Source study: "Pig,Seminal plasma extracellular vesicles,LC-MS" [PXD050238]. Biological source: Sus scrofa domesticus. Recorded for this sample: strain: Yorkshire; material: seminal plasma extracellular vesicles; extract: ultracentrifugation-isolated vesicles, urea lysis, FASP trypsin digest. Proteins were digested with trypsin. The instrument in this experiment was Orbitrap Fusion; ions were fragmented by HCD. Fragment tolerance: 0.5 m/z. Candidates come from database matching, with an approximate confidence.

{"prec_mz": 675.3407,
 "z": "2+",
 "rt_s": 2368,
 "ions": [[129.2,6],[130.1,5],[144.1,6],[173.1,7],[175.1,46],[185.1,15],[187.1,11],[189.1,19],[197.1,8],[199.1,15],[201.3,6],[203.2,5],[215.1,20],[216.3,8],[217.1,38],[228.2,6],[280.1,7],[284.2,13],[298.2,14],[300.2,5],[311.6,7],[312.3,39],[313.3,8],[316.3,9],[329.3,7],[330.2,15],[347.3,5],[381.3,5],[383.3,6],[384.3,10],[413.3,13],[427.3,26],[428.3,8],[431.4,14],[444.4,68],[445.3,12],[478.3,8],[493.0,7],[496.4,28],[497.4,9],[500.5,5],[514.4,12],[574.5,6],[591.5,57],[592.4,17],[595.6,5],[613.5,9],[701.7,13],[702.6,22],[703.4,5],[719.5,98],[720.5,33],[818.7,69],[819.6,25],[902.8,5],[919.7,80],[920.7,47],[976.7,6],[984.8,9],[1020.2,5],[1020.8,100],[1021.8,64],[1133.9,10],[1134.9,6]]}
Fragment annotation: 175.1 = y1 +R | 347.3 = y3 +GD | 444.4 = y4 +P | 591.5 = y5 +F | 719.5 = y6 +Q | 818.7 = y7 +V | 919.7 = y8 +T | 1020.8 = y9 +T | 1133.9 = y10 +I | 217.1 = b2 +DT | 330.2 = b3 +I | 431.4 = b4 +T | 329.3 = y3-H2O | 427.3 = y4-NH3 | 574.5 = y5-NH3 | 702.6 = y6-NH3 | 199.1 = b2-H2O | 312.3 = b3-H2O | 413.3 = b4-H2O | 514.4 = b5-H2O | 613.5 = b6-H2O | 189.1 = a2 | 428.3 = y4-NH3 M+1 | 445.3 = y4 M+1 | 592.4 = y5 M+1 | 703.4 = y6-NH3 M+1 | 720.5 = y6 M+1 | 819.6 = y7 M+1 | 920.7 = y8 M+1 | 1021.8 = y9 M+1 | 1134.9 = y10 M+1
Putative peptide: DTITTVQFPGDR
Certainty: confident, 99%
Other contenders: none found
PTMs: none; Molecular formula: C58H92N16O21; Error: +3.4 ppm; Neutral mass: 1348.667 Da